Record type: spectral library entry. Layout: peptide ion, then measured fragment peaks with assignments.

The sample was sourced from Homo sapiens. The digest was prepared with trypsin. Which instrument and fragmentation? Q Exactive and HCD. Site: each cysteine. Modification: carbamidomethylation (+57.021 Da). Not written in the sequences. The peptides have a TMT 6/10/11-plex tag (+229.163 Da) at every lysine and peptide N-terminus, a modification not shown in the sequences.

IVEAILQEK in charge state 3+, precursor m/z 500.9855
MZ=120.081|INT=2.0
MZ=173.150|INT=1.2
MZ=176.160|INT=2.7
MZ=188.160|INT=2.5
MZ=195.077|INT=3.1
MZ=198.076|INT=2.8
MZ=212.103|INT=1.9
MZ=213.087|INT=1.6
MZ=225.123|INT=1.3
MZ=230.170|INT=37.2 [whole tag]
MZ=240.098|INT=1.4
MZ=241.082|INT=2.2
MZ=242.150|INT=3.5 [int(LQ)]
MZ=244.158|INT=1.6 [y2-H2O²⁺]
MZ=248.181|INT=1.9
MZ=299.672|INT=1.2
MZ=308.187|INT=10.9 [y3-H2O²⁺]
MZ=315.260|INT=11.7 [a1]
MZ=331.255|INT=1.5
MZ=342.251|INT=1.3
MZ=343.254|INT=23.4 [b1]
MZ=359.249|INT=1.8 [y1-NH3]
MZ=375.273|INT=2.2
MZ=376.276|INT=50.0 [y1]
MZ=414.326|INT=2.1 [a2]
MZ=431.894|INT=2.3
MZ=442.323|INT=17.6 [b2]
MZ=456.338|INT=2.4
MZ=487.308|INT=7.7 [y2-H2O]
MZ=489.359|INT=5.1
MZ=490.318|INT=1.6
MZ=505.319|INT=39.0 [y2]
MZ=513.360|INT=3.2
MZ=543.371|INT=7.9 [a3]
MZ=570.359|INT=2.7
MZ=571.366|INT=79.2 [b3]
MZ=614.408|INT=11.5 [a4]
MZ=615.364|INT=4.2 [y3-H2O]
MZ=616.351|INT=25.0 [y3-NH3]
MZ=632.377|INT=1.3
MZ=633.378|INT=23.4 [y3]
MZ=641.401|INT=4.1
MZ=642.403|INT=100.0 [b4]
MZ=711.424|INT=2.6
MZ=727.494|INT=7.1 [a5]
MZ=746.461|INT=9.8 [y4]
MZ=755.487|INT=31.6 [b5]
MZ=805.463|INT=1.8
MZ=868.571|INT=2.1 [b6]
Est. probability: 99%

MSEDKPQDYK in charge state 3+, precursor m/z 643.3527
MZ=120.081|INT=2.6
MZ=158.136|INT=2.2
MZ=173.149|INT=2.9
MZ=175.119|INT=2.7
MZ=175.156|INT=2.7
MZ=176.159|INT=5.9
MZ=188.159|INT=7.6
MZ=230.170|INT=100.0 [whole tag]
MZ=230.182|INT=2.9
MZ=248.180|INT=9.9
MZ=313.244|INT=2.3
MZ=333.215|INT=7.3 [a1]
MZ=341.144|INT=1.9 [int(PQD)]
MZ=361.211|INT=13.6 [b1]
MZ=376.276|INT=19.3 [y1]
MZ=448.242|INT=7.0 [b2]
MZ=458.729|INT=2.0
MZ=490.746|INT=5.4
MZ=513.333|INT=4.9
MZ=525.289|INT=13.1 [b5²⁺]
MZ=534.292|INT=2.0
MZ=539.339|INT=50.2 [y2]
MZ=577.284|INT=8.1 [b3]
MZ=611.798|INT=5.9
MZ=618.368|INT=2.1
MZ=618.871|INT=41.8 [y6²⁺]
MZ=620.329|INT=2.0
MZ=630.330|INT=2.5
MZ=637.345|INT=6.4 [parent-H2O³⁺]
MZ=654.367|INT=9.2 [y3]
MZ=661.335|INT=2.0
MZ=676.384|INT=5.9 [y7²⁺]
MZ=692.311|INT=51.5 [b4]
MZ=695.358|INT=25.2 [b8²⁺]
MZ=698.402|INT=7.9 [int(DKPQ)]
MZ=709.336|INT=8.2
MZ=722.352|INT=5.0
MZ=782.422|INT=4.6 [y4]
MZ=784.420|INT=6.5 [y9²⁺]
MZ=785.899|INT=2.0
MZ=849.940|INT=7.5
MZ=876.948|INT=7.1
MZ=878.954|INT=5.5
MZ=879.478|INT=29.1 [y5]
MZ=885.460|INT=16.2
MZ=885.960|INT=51.1
MZ=891.445|INT=2.9
MZ=892.440|INT=7.3
MZ=894.447|INT=5.0
MZ=1007.570|INT=2.0
MZ=1029.501|INT=4.6
MZ=1078.614|INT=4.7
MZ=1079.607|INT=9.0
MZ=1082.620|INT=4.4
MZ=1194.644|INT=3.0
MZ=1231.578|INT=2.1
MZ=1232.583|INT=7.2
MZ=1234.583|INT=2.9
MZ=1235.588|INT=5.0
MZ=1409.705|INT=2.1
MZ=1594.758|INT=2.1
MZ=1612.780|INT=2.2
MZ=1613.778|INT=9.2
MZ=1619.785|INT=9.1
Est. probability: 99%

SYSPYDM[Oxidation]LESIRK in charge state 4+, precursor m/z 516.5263
MZ=120.081|INT=26.2
MZ=136.076|INT=7.2 [imm. Y]
MZ=175.119|INT=5.9
MZ=176.159|INT=4.7
MZ=216.644|INT=5.7
MZ=230.170|INT=58.3 [whole tag]
MZ=233.128|INT=8.6
MZ=248.181|INT=9.3
MZ=273.186|INT=8.8
MZ=289.207|INT=6.1 [a1]
MZ=301.103|INT=3.9
MZ=312.156|INT=3.8
MZ=317.202|INT=28.8 [b1]
MZ=338.716|INT=4.0
MZ=357.229|INT=9.8
MZ=366.750|INT=12.8 [y4²⁺]
MZ=376.150|INT=8.7 [int(PYD)]
MZ=376.276|INT=40.4 [y1]
MZ=408.232|INT=9.2
MZ=415.249|INT=16.4
MZ=431.271|INT=14.2 [y5²⁺]
MZ=452.271|INT=14.8 [a2]
MZ=462.255|INT=5.7 [b2-H2O]
MZ=472.272|INT=5.8
MZ=477.323|INT=11.3
MZ=480.265|INT=46.9 [b2]
MZ=487.308|INT=5.8
MZ=487.813|INT=17.1 [y6²⁺]
MZ=488.304|INT=14.9
MZ=489.361|INT=8.7
MZ=492.804|INT=4.0
MZ=520.820|INT=4.2
MZ=529.332|INT=41.3 [y7-CH4SO²⁺]
MZ=537.285|INT=4.0
MZ=538.263|INT=3.9
MZ=539.302|INT=25.5 [a3]
MZ=545.364|INT=8.0
MZ=549.286|INT=43.3 [b3-H2O]
MZ=551.272|INT=4.3
MZ=560.277|INT=9.7
MZ=561.329|INT=12.3 [y7²⁺]
MZ=567.297|INT=100.0 [b3]
MZ=573.362|INT=5.5
MZ=574.364|INT=5.7
MZ=577.839|INT=5.9
MZ=578.332|INT=4.0
MZ=578.372|INT=13.3
MZ=586.845|INT=72.8 [y8-CH4SO²⁺]
MZ=608.314|INT=3.9
MZ=617.417|INT=6.7
MZ=618.844|INT=17.0 [y8²⁺]
MZ=628.433|INT=4.8 [y3-NH3]
MZ=642.384|INT=7.2
MZ=643.385|INT=9.6
MZ=659.372|INT=6.9
MZ=660.392|INT=14.9
MZ=668.377|INT=28.0 [y9-CH4SO²⁺]
MZ=675.424|INT=9.5
MZ=700.377|INT=6.1 [y9²⁺]
MZ=715.465|INT=10.4 [y4-NH3]
MZ=716.904|INT=9.6
MZ=844.508|INT=4.4 [y5-NH3]
MZ=900.529|INT=5.3
MZ=1015.559|INT=6.6
Est. probability: 99%

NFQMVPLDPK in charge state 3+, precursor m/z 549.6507
MZ=120.081|INT=4.8 [imm. F]
MZ=136.076|INT=1.4
MZ=173.150|INT=1.5
MZ=176.160|INT=1.4
MZ=183.149|INT=17.5 [int(PL-CO)]
MZ=211.145|INT=3.8 [int(PL)]
MZ=230.170|INT=18.4 [whole tag]
MZ=237.168|INT=5.5 [y2²⁺]
MZ=246.144|INT=1.2
MZ=248.181|INT=3.5
MZ=254.658|INT=1.8
MZ=272.171|INT=2.1
MZ=310.174|INT=1.3
MZ=316.218|INT=1.8 [a1]
MZ=318.214|INT=2.4
MZ=326.171|INT=9.3 [int(PLD)]
MZ=344.213|INT=15.5 [b1]
MZ=376.276|INT=16.9 [y1]
MZ=399.750|INT=2.3 [y5²⁺]
MZ=463.287|INT=6.8 [a2]
MZ=472.327|INT=5.3
MZ=473.329|INT=100.0 [y2]
MZ=491.282|INT=17.0 [b2]
MZ=508.308|INT=13.9
MZ=588.356|INT=8.8 [y3]
MZ=591.346|INT=10.7 [a3]
MZ=602.315|INT=1.7 [b3-NH3]
MZ=618.334|INT=2.7
MZ=619.340|INT=64.6 [b3]
MZ=701.441|INT=2.0 [y4]
MZ=706.391|INT=2.0
MZ=722.386|INT=13.0 [a4]
MZ=749.378|INT=1.5
MZ=750.381|INT=38.5 [b4]
MZ=798.492|INT=8.9 [y5]
MZ=814.453|INT=1.4
MZ=821.455|INT=2.7 [a5]
MZ=849.450|INT=6.2 [b5]
Est. probability: 99%

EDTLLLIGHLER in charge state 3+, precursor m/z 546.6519
MZ=158.092|INT=1.9 [y1-NH3]
MZ=167.093|INT=7.3 [int(GH-CO)]
MZ=175.119|INT=28.0 [y1]
MZ=178.061|INT=4.3
MZ=178.134|INT=1.4
MZ=195.088|INT=23.0 [int(GH)]
MZ=199.181|INT=5.3 [int(LL-CO)]
MZ=223.156|INT=5.4 [int(HL-CO)]
MZ=227.176|INT=2.2 [int(LL)]
MZ=230.170|INT=12.6 [whole tag]
MZ=243.133|INT=1.5 [int(LE)]
MZ=248.181|INT=9.0
MZ=251.151|INT=7.1 [int(HL)]
MZ=277.656|INT=13.7 [y4²⁺]
MZ=287.655|INT=1.6
MZ=288.648|INT=2.0
MZ=290.161|INT=4.5
MZ=304.161|INT=6.9 [y2]
MZ=306.167|INT=10.7 [y5²⁺]
MZ=308.172|INT=24.2 [int(IGH)]
MZ=331.219|INT=1.8 [a1]
MZ=359.214|INT=8.1 [b1]
MZ=362.181|INT=1.6
MZ=362.708|INT=5.2 [y6²⁺]
MZ=376.275|INT=4.9
MZ=393.261|INT=2.0
MZ=400.218|INT=4.2 [y3-NH3]
MZ=402.255|INT=1.9
MZ=409.563|INT=1.4
MZ=417.246|INT=16.7 [y3]
MZ=421.256|INT=4.9 [int(LIGH)]
MZ=437.216|INT=3.7 [int(GHLE)]
MZ=474.240|INT=41.0 [b2]
MZ=513.337|INT=1.8
MZ=517.282|INT=1.8
MZ=531.260|INT=7.0
MZ=534.340|INT=1.5
MZ=537.279|INT=1.9 [y4-NH3]
MZ=550.301|INT=2.2
MZ=554.305|INT=11.9 [y4]
MZ=557.276|INT=9.5 [b3-H2O]
MZ=574.287|INT=2.1
MZ=575.288|INT=79.4 [b3]
MZ=594.300|INT=4.8 [y5-NH3]
MZ=611.326|INT=72.0 [y5]
MZ=616.351|INT=3.8
MZ=644.346|INT=6.1
MZ=653.411|INT=1.3
MZ=660.376|INT=24.5 [a4]
MZ=670.360|INT=8.7 [b4-H2O]
MZ=682.418|INT=2.0
MZ=687.378|INT=4.3
MZ=688.310|INT=2.1
MZ=688.372|INT=100.0 [b4]
MZ=706.399|INT=2.2 [y6-H2O]
MZ=707.383|INT=1.6 [y6-NH3]
MZ=724.410|INT=44.0 [y6]
MZ=754.458|INT=1.4
MZ=773.462|INT=8.7 [a5]
MZ=800.453|INT=1.9
MZ=801.456|INT=64.7 [b5]
MZ=837.494|INT=24.1 [y7]
MZ=914.540|INT=12.8 [b6]
MZ=950.579|INT=8.0 [y8]
Est. probability: 99%